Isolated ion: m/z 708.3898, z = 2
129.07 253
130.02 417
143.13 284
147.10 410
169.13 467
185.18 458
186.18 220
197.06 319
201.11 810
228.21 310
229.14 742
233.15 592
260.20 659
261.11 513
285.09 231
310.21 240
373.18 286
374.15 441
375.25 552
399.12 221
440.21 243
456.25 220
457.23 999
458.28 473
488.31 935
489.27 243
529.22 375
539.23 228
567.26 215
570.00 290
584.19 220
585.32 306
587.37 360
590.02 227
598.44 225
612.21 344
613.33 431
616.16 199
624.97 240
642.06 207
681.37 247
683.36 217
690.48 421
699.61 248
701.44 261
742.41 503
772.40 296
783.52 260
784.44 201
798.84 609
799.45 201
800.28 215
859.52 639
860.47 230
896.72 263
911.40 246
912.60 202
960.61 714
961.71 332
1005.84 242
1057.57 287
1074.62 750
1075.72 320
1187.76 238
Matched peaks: 147.10 -> y1 +K, 260.20 -> y2 +I, 375.25 -> y3 +D, 488.31 -> y4 +I, 587.37 -> y5 +V, 772.40 -> y7 +NA, 859.52 -> y8 +S, 960.61 -> y9 +T, 1074.62 -> y10 +N, 1187.76 -> y11 +I, 229.14 -> b2 +ID, 456.25 -> b4 +IN, 129.07 -> y1-18, 1057.57 -> y10-17, 539.23 -> b5-18, 911.40 -> b9-17, 201.11 -> a2, 699.61 -> parent-18^2+, 489.27 -> y4 isotope, 860.47 -> y8 isotope, 961.71 -> y9 isotope, 1075.72 -> y10 isotope
Candidate: IDINTSNAVIDIK (99%)
Chemical formula: C61H106N16O22; Theoretical neutral mass: 1414.7668 Da; Precursor mass error: -1.2 ppm; Explained intensity: 41%; Cleavages seen: 10 of 12; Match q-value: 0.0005; From protein: Uncharacterized protein (Ccel_0254, B8I561); Location: 273-285; Protein's organism: Ruminiclostridium cellulolyticum; Measured neutral mass: 1414.765 Da

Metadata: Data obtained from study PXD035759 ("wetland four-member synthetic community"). Sample conditions: organism: Ruminiclostridium cellulolyticum + Desulfovibrio vulgaris + Methanospirillum hungatei + Methanosaeta concilii; strain: H10 + Hildenborough + JF-1 + GP6; material: cells (quad-culture cell pellet); medium: modified VM medium with 10 g/L cellulose. The proteins underwent trypsin digestion. MS/MS on LTQ Orbitrap Elite, fragmentation by HCD. MS2 resolution: low (0.5 m/z tolerance).